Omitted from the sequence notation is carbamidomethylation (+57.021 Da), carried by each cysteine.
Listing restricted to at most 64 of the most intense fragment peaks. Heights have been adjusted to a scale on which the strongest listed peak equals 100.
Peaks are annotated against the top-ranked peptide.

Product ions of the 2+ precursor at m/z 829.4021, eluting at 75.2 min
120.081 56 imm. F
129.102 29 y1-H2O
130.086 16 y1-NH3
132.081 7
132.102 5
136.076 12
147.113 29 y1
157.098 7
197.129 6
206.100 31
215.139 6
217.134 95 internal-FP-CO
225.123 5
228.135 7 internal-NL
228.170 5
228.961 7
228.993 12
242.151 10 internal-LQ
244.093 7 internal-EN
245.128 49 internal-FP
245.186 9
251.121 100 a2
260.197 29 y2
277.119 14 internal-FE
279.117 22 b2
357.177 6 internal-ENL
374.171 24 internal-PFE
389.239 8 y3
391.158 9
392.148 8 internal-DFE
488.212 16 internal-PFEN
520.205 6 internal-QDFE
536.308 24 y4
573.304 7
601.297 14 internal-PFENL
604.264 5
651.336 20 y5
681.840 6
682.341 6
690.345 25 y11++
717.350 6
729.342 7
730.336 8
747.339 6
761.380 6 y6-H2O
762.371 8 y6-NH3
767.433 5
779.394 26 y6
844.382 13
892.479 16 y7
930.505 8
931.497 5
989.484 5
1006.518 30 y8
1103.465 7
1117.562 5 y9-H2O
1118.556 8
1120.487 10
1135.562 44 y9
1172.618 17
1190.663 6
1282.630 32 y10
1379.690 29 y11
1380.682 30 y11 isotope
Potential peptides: {"MFPFENLQDFEIK": "99%"}
PTMs: none
Elemental formula: C78H112N16O22S
Calculated monoisotopic mass: 1656.7858 Da
Matched intensity: 77%
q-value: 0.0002
Measured neutral mass: 1656.790 Da
Residues whose order the peaks leave open: M1-F2

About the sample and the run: Sample details: organism: Metallosphaera javensis; material: whole cells; treatment: none (host monoculture). Proteolytic enzyme: trypsin. Measured on Orbitrap Exploris 480 (HCD).